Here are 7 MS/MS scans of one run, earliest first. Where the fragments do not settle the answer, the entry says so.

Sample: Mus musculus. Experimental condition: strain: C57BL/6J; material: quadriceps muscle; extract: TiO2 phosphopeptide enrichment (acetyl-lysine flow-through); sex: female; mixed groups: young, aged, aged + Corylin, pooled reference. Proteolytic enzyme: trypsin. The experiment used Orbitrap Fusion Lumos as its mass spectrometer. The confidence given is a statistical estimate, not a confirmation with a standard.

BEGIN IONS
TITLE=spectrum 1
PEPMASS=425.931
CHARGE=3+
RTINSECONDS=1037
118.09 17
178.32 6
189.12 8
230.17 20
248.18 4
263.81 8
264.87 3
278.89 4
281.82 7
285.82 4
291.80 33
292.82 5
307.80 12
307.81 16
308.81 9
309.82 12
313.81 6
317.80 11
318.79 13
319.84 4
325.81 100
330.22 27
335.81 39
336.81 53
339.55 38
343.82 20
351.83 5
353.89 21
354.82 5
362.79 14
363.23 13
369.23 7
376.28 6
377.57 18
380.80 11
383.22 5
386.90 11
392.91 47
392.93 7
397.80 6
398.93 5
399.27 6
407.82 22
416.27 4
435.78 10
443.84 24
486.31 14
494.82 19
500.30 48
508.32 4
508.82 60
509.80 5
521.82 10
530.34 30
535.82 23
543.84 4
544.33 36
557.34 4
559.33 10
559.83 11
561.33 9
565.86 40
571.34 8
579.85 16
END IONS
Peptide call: (tmt)-K(tmt)RSGEAAV (prob. 0.85); alternatively anything else (prob. 0.15)
Mods: a TMT 6/10/11-plex tag on the N-terminus and a TMT 6/10/11-plex tag on K1 | Matched intensity: 23%
Annotation: {"b5^2": 508.82, "b5-NH3^2": 500.30, "b6^2": 544.33, "b6-NH3^2": 535.82, "intact tag": 230.17, "y1": 118.09, "b7^2": 579.85, "b4-NH3^2": 435.78, "b7-NH3^2": 571.34, "y2": 189.12}

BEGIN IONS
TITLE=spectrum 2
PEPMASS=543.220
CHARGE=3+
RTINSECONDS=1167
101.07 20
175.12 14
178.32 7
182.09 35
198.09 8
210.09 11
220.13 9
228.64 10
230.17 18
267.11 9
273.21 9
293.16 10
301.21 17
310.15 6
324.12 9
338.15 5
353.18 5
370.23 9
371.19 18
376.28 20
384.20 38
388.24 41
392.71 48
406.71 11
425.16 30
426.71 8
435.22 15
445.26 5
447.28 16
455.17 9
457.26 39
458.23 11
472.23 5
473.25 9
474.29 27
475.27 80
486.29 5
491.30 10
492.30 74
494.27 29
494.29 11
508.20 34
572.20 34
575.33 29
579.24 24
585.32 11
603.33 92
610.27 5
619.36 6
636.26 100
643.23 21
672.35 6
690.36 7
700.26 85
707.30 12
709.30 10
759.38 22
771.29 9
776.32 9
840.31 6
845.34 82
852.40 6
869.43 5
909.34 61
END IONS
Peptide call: (tmt)-ASSQSS(ph)AGAM(ox)TC(mmts)R (prob. 0.95)
Mods: a TMT 6/10/11-plex tag on the N-terminus, phosphorylation on S6, oxidation on M10 and methylthio (MMTS) blocking on C12 | Matched intensity: 55%
Annotation: {"y6-CH4SO": 636.26, "b4": 603.33, "y6": 700.26, "b3": 475.27, "b2": 388.24, "b3-H2O": 457.26, "y4": 572.20, "y4-CH4SO": 508.20, "y3": 425.16, "a4": 575.33, "y5-CH4SO": 579.24, "b6-H3PO4": 759.38, "y5": 643.23, "imm(Q)": 101.07, "intact tag": 230.17, "b1": 301.21, "a3": 447.28, "y1": 175.12, "y7-CH4SO": 707.30, "b4-H2O": 585.32, "y2": 324.12, "b2-H2O": 370.23, "y7": 771.29, "a1": 273.21, "b5": 690.36, "y8-H3PO4": 840.31, "b5-H2O": 672.35}

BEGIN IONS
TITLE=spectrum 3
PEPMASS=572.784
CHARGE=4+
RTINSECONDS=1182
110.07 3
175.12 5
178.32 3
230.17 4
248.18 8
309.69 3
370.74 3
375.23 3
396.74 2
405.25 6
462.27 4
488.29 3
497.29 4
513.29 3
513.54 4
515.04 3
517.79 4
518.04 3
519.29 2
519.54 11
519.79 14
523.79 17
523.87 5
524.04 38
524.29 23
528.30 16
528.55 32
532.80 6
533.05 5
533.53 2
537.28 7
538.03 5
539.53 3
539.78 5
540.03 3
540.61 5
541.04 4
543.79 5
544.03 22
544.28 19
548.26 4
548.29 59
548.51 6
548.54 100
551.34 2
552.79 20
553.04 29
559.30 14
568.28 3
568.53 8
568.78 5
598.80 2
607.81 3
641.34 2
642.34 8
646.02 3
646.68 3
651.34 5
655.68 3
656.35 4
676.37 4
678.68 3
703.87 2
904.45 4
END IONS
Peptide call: (tmt)-TRPRS(ph)PS(ph)PVSSERSLSR (prob. 0.85); alternatively anything else (prob. 0.15)
Mods: a TMT 6/10/11-plex tag on the N-terminus, phosphorylation on S5 and phosphorylation on S7 | Matched intensity: 38%
Annotation: {"parent-H3PO4^4 M+1": 548.54, "parent-H3PO4^4": 548.29, "y10^2": 559.30, "parent-NH3^4": 568.53, "y12-H3PO4^2": 642.34, "b7-H3PO4^2": 537.28, "b5-H3PO4^2": 405.25, "y1": 175.12, "parent-NH3^4 M+1": 568.78, "intact tag": 230.17, "y8-NH3": 904.45, "y4": 462.27, "y3": 375.23, "y5^2": 309.69, "parent-H2O^4": 568.28, "b4^2": 370.74}

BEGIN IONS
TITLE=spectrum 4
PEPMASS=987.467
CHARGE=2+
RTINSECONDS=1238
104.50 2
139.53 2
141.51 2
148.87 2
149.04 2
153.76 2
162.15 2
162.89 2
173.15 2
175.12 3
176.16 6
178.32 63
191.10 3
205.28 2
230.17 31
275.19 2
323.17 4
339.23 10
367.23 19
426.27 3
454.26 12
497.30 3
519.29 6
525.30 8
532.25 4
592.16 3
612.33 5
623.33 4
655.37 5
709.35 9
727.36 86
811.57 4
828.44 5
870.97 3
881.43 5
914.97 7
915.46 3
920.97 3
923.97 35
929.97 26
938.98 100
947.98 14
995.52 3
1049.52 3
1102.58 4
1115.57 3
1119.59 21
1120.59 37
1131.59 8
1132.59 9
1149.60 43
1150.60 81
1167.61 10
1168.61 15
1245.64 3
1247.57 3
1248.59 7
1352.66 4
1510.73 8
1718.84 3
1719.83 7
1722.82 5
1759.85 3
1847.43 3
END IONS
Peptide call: (tmt)-HSASDPGPAPVVNS(ph)SSR (prob. 0.40); alternatively (tmt)-HSASDPGPAPVVNSS(ph)SR (prob. 0.35); alternatively (tmt)-HSASDPGPAPVVNSSS(ph)R (prob. 0.25)
The peaks do not settle the modification site.
Annotation for the first candidate: {"b5": 727.36, "y12-H3PO4": 1149.60, "intact tag": 230.17, "b1": 367.23, "b2": 454.26, "a1": 339.23, "b5-H2O": 709.35, "b3": 525.30, "internal PGPAPV": 519.29, "b4": 612.33, "b7": 881.43, "y5-H3PO4": 532.25, "internal PGPA": 323.17, "b11^2": 623.33, "b9": 1049.52, "y12": 1247.57, "y1": 175.12, "a2": 426.27, "a3": 497.30, "b11": 1245.64, "y10-H3PO4": 995.52}

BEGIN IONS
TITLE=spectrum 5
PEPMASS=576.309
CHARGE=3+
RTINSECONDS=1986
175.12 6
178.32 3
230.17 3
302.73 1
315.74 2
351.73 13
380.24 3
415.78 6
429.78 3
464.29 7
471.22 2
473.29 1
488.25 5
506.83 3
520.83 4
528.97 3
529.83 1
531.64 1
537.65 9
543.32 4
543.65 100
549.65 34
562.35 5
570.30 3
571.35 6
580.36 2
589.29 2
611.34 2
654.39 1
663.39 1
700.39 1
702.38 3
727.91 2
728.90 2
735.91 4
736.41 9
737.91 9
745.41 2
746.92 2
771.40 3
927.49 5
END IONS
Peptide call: (tmt)-K(tmt)DGVS(ph)ITPSER (prob. 0.99)
Mods: a TMT 6/10/11-plex tag on the N-terminus, a TMT 6/10/11-plex tag on K1 and phosphorylation on S5 | Matched intensity: 62%
Annotation: {"parent-H3PO4^3": 543.65, "b2^2": 351.73, "b5-H3PO4^2": 464.29, "y1": 175.12, "b7-H3PO4^2": 571.35, "y9-H3PO4": 927.49, "y4": 488.25, "b6-H3PO4^2": 520.83, "y6": 702.38, "b3^2": 380.24, "y7-H3PO4": 771.40, "parent-H2O^3": 570.30, "intact tag": 230.17, "b4^2": 429.78, "y5": 589.29, "y4-NH3": 471.22, "b10-H3PO4^2": 727.91, "b7-H2O^2": 611.34, "b9-H3PO4^2": 663.39}

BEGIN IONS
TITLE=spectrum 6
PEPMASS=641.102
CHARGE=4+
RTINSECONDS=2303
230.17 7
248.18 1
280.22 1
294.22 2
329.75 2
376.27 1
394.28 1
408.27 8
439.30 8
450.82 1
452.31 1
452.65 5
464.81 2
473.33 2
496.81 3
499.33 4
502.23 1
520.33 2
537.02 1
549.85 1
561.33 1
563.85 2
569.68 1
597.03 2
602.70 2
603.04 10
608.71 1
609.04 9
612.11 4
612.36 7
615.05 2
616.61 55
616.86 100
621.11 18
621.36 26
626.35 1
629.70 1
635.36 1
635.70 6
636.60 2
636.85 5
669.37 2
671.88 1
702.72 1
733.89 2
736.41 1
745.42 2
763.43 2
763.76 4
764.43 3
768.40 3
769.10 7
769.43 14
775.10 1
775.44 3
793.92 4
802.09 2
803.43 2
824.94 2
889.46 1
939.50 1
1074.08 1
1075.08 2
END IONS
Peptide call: (tmt)-K(tmt)VELS(ph)ESEEDK(tmt)GSK(tmt) (prob. 0.99)
Mods: a TMT 6/10/11-plex tag on the N-terminus, a TMT 6/10/11-plex tag on K1, phosphorylation on S5, a TMT 6/10/11-plex tag on K11 and a TMT 6/10/11-plex tag on K14 | Matched intensity: 58%
Annotation: {"parent-H3PO4^4 M+1": 616.86, "parent-H3PO4^4": 616.61, "y4^2": 439.30, "b3^2": 408.27, "intact tag": 230.17, "parent-NH3^4": 636.85, "b10-H3PO4^2": 793.92, "b5-H3PO4^2": 499.33, "y10-H3PO4^2": 768.40, "y5^2": 496.81, "y3": 520.33, "y8^2": 669.37, "parent-H2O^4": 636.60, "b6-H3PO4^2": 563.85, "b4^2": 464.81, "y11-H3PO4^2": 824.94, "y9^2": 733.89, "b1^2": 294.22, "y1": 376.27, "y6^2": 561.33, "b9-H3PO4^2": 736.41, "y12-H3PO4^2": 889.46, "b8-H3PO4^2": 671.88}

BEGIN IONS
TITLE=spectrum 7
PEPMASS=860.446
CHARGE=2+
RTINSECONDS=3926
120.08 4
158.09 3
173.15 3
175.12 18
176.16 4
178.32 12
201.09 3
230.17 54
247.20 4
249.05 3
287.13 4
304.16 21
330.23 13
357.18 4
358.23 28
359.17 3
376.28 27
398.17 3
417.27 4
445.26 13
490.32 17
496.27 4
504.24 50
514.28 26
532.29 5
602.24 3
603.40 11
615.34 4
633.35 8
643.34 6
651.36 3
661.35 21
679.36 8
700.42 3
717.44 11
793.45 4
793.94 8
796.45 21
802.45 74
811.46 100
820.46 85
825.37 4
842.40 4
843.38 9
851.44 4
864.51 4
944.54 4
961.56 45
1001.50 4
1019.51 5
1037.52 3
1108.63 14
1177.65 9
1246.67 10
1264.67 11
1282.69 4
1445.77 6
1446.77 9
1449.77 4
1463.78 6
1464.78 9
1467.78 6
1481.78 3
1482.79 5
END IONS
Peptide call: (tmt)-QSS(ph)FPFNLNK(tmt) (prob. 0.99)
Mods: a TMT 6/10/11-plex tag on the N-terminus, phosphorylation on S3 and a TMT 6/10/11-plex tag on K10 | Matched intensity: 47%
Annotation: {"parent-H3PO4^2": 811.46, "intact tag": 230.17, "y6": 961.56, "b1": 358.23, "y1": 376.28, "b3-H3PO4": 514.28, "b4-H3PO4": 661.35, "y2": 490.32, "y7": 1108.63, "b2": 445.26, "a1": 330.23, "y4": 717.44, "y3": 603.40, "y8-H3PO4": 1177.65, "b7-H3PO4": 1019.51, "imm(F)": 120.08, "y5": 864.51, "a2": 417.27, "parent-H2O^2": 851.44, "y6-NH3": 944.54, "y4-NH3": 700.42, "internal PFN": 359.17}